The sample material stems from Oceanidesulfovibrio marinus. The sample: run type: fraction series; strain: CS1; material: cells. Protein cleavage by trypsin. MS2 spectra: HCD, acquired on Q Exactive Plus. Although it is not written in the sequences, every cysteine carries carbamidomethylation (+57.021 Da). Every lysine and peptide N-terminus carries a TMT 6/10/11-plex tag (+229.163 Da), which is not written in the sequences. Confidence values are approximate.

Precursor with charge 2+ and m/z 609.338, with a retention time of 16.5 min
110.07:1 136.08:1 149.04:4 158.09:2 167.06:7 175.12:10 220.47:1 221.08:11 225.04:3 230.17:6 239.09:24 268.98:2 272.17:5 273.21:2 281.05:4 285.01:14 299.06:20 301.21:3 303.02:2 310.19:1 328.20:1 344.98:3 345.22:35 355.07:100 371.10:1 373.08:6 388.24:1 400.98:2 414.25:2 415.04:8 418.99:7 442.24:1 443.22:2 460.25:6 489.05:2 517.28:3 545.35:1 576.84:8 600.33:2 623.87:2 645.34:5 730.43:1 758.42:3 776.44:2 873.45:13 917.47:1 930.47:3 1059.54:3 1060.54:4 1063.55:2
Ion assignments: 175.12: y1; 345.22: y3; 460.25: y4; 917.47: y8; 301.21: b1; 388.24: b2; 517.28: b3; 645.34: b4; 758.42: b5; 873.45: b6; 930.47: b7; 158.09: y1-NH3; 328.20: y3-NH3; 442.24: y4-H2O; 443.22: y4-NH3; 273.21: a1; 730.43: a5; 600.33: precursor-H2O 2+; 230.17: tag ion
Call: ASEQIN[+0.9840]GIR (99%)
Mods: deamidation on N6 | Molecular formula: C48[13C]4H89N14[15N]O18 | Monoisotopic mass: 1216.6615 Da | Share of listed intensity explained: 29% | Cleavages seen: 8 of 8 | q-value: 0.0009 | Neutral mass: 1216.661 Da